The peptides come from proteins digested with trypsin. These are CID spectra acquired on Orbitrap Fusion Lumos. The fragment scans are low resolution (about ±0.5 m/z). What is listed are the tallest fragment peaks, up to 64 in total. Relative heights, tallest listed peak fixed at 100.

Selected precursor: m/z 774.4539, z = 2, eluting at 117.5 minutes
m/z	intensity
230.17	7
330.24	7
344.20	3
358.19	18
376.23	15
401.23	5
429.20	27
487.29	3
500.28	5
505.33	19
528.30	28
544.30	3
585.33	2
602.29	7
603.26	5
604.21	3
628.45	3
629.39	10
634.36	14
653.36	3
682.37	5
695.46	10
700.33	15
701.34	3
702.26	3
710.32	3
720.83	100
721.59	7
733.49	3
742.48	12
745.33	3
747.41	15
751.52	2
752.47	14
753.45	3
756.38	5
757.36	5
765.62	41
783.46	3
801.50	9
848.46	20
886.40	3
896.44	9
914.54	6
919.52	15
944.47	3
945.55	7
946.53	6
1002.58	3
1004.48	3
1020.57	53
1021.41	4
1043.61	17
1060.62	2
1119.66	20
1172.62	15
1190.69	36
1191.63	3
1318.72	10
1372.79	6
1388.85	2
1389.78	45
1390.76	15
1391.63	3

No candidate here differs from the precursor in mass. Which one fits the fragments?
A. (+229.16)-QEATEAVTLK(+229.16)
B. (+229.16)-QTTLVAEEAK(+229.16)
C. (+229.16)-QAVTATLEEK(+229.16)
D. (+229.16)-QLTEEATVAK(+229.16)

Best fit: C

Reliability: 99%
Peak identities:
  1020.57 y7
  765.62 p-H2O²⁺
  1190.69 y9
  528.30 b3
  429.20 b2
  1119.66 y8
  848.46 y5
  505.33 y2
  358.19 b1
  1043.61 b8
  919.52 y6
  1172.62 b9
  376.23 y1
  700.33 b5
  747.41 y4
  634.36 y3
  629.39 b4
  896.44 b7-H2O
  801.50 b6
  330.24 a1
  914.54 b7
  500.28 a3
  682.37 b5-H2O
  401.23 a2
  1021.41 y7 iso1
  1191.63 y9 iso1
  487.29 y2-H2O
  1002.58 y7-H2O
  701.34 b5 iso1
  783.46 b6-H2O